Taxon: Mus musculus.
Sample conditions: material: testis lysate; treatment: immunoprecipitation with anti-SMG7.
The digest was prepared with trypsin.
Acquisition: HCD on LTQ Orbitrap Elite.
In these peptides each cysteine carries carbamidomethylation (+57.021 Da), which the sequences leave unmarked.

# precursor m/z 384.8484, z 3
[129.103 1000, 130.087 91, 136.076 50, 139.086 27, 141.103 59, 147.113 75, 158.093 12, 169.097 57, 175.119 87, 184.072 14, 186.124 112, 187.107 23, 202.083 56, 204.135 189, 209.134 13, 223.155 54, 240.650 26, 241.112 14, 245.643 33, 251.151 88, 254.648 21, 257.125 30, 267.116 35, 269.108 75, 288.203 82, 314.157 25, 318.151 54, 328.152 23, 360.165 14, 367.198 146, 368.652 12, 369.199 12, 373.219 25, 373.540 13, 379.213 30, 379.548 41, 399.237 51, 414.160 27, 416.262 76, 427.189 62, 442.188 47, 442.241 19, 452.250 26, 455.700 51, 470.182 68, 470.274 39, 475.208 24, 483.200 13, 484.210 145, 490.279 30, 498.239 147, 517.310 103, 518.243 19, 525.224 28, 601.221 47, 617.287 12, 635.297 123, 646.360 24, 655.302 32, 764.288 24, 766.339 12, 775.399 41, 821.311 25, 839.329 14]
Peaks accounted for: y1 147.113, y2 204.135, y3 367.198, y4 498.239, y5 635.297, y5 2+ 318.151, y6 766.339, y7 2+ 427.189, y8 2+ 455.700, y9 2+ 484.210, b2 186.124, b6 518.243, b7 655.302, b7 2+ 328.152, b9 2+ 475.208, y1-H2O 129.103, y1-NH3 130.087, y2-NH3 187.107, y4-NH3 2+ 241.112, b2-NH3 169.097, internal GGS-H2O 184.072, internal GGS 202.083, immonium Y 136.076
Peptide: GKGGSMHMYGK (prob. 99%)
Modifications: none; Theoretical neutral mass: 1151.5216 Da; Share of listed intensity explained: 62%; Backbone bonds with an ion: 9 of 10; Protein match: Pyruvate dehydrogenase E1 component subunit alpha, testis-specific form, mitochondrial (Pdha2, P35487); Position in protein: 149-159; Organism: Mus musculus